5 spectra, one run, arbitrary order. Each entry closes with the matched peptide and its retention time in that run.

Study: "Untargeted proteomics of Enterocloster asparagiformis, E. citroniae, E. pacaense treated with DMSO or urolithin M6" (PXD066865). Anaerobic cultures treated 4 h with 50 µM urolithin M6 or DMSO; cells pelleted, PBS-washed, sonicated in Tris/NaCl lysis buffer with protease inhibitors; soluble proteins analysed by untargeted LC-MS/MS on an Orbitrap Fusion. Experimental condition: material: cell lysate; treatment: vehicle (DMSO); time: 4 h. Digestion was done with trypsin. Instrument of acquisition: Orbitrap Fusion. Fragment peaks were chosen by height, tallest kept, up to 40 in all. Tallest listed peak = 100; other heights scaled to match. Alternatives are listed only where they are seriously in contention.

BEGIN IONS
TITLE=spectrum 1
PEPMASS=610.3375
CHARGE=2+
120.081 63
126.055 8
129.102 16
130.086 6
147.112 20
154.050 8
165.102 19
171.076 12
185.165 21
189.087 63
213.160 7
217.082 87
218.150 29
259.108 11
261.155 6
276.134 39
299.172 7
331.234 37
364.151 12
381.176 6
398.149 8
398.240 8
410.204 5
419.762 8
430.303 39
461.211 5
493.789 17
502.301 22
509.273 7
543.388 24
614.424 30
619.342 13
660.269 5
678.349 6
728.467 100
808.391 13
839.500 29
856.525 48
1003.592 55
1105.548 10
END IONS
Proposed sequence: SEFQNAIVLAK
Probability correct: 99%
Assigned peaks: 728.467 (y7), 217.082 (b2), 189.087 (a2), 120.081 (immonium F), 1003.592 (y9), 856.525 (y8), 276.134 (int FQ), 430.303 (y4), 331.234 (y3), 614.424 (y6), 218.150 (y2), 839.500 (y8-17), 543.388 (y5), 502.301 (y9^2+), 185.165 (int IV-28), 147.112 (y1), 493.789 (y9-17^2+), 129.102 (y1-18), 364.151 (b3), 398.240 (int NAIV), 213.160 (int IV), 299.172 (int NAI), 130.086 (y1-17), 660.269 (b6-17), 461.211 (int FQNA)
Eluted at 88.2 min

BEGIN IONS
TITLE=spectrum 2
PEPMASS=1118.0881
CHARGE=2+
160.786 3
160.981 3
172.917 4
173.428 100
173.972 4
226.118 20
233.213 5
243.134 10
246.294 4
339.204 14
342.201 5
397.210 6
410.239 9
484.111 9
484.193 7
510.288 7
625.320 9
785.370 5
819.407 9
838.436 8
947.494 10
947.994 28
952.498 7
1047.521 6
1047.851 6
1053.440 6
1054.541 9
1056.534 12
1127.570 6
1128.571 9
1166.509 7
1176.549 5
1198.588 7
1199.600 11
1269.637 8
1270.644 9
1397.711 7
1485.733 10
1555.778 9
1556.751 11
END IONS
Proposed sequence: IEVPQIASQAAAGQFVDLYSK
Probability correct: 99%
Assigned peaks: 339.204 (int PQI), 1056.534 (y9), 947.494 (y18^2+), 243.134 (b2), 410.239 (int PQIA), 1270.644 (y12 isotope), 1555.778 (y15), 625.320 (y5), 1269.637 (y12), 1198.588 (y11), 1397.711 (y13), 510.288 (y4), 397.210 (y3), 1127.570 (y10), 342.201 (b3)
Eluted at 128.6 min

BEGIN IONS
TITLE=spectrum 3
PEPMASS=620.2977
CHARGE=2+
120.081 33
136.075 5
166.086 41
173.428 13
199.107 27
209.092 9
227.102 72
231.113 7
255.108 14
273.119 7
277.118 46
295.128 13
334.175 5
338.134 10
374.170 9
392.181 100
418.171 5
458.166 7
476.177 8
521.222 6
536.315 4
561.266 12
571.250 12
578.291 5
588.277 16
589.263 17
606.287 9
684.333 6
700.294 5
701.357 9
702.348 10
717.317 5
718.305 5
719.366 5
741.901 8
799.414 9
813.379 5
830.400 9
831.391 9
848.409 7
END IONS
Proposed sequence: NGTYGLIEPEF
Probability correct: 99%
Assigned peaks: 392.181 (y3), 227.102 (int EP), 277.118 (y2-18), 166.086 (y1), 120.081 (immonium F), 199.107 (int EP-28), 589.263 (b6-17), 588.277 (b6-18), 255.108 (b3-18), 295.128 (y2), 702.348 (b7-17), 606.287 (b6), 701.357 (b7-18), 830.400 (b8-18), 831.391 (b8-17), 374.170 (y3-18), 209.092 (int EP-18), 476.177 (b5-17), 848.409 (b8), 273.119 (b3), 521.222 (y4), 136.075 (immonium Y), 334.175 (int YGL), 719.366 (b7), 418.171 (b4-18), 578.291 (a6)
Eluted at 127.7 min

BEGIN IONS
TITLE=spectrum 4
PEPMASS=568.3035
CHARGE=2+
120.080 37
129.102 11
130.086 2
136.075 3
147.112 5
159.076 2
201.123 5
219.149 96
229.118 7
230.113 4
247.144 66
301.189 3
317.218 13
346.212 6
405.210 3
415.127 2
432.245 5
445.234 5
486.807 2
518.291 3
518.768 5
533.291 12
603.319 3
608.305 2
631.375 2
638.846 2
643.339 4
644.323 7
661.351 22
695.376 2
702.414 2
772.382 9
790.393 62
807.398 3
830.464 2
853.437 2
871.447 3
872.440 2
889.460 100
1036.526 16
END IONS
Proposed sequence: VFVEQTDGLK
Probability correct: 99%
Assigned peaks: 889.460 (y8), 219.149 (a2), 247.144 (b2), 790.393 (y7), 120.080 (immonium F), 661.351 (y6), 1036.526 (y9), 317.218 (y3), 533.291 (y5), 129.102 (y1-18), 772.382 (y7-18), 229.118 (int VE), 644.323 (y6-17), 346.212 (b3), 445.234 (y8^2+), 432.245 (y4), 147.112 (y1), 518.768 (y9^2+), 201.123 (int VE-28), 230.113 (int QT), 643.339 (y6-18), 603.319 (b5), 871.447 (y8-18), 872.440 (y8-17), 130.086 (y1-17)
Eluted at 68.0 min

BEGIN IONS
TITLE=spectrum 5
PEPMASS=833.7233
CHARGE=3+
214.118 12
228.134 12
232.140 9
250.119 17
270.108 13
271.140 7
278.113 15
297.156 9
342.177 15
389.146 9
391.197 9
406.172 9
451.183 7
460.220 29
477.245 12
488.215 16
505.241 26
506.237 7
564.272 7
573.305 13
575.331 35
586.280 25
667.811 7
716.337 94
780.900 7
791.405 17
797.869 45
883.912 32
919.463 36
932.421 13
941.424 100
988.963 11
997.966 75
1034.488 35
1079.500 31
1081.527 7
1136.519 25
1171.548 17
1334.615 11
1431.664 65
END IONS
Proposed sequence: AGVNYIDTAYPYHDGASEPFVGR
Probability correct: 99%
Assigned peaks: 941.424 (y17^2+), 716.337 (y13^2+), 997.966 (y18^2+), 1431.664 (y13), 797.869 (y14^2+), 919.463 (y9), 1034.488 (y10), 575.331 (y5), 883.912 (y16^2+), 1079.500 (y19^2+), 505.241 (b5), 1136.519 (y20^2+), 586.280 (y11^2+), 791.405 (y7), 1171.548 (y11), 250.119 (int NY-28), 488.215 (b5-17), 342.177 (b4), 278.113 (int NY), 932.421 (y17-18^2+), 228.134 (b3), 477.245 (a5), 214.118 (int VN), 1334.615 (y12), 988.963 (y18-18^2+), 391.197 (int NYI), 232.140 (y2), 271.140 (int GVN), 451.183 (int DTAY), 667.811 (y12^2+)
Eluted at 101.1 min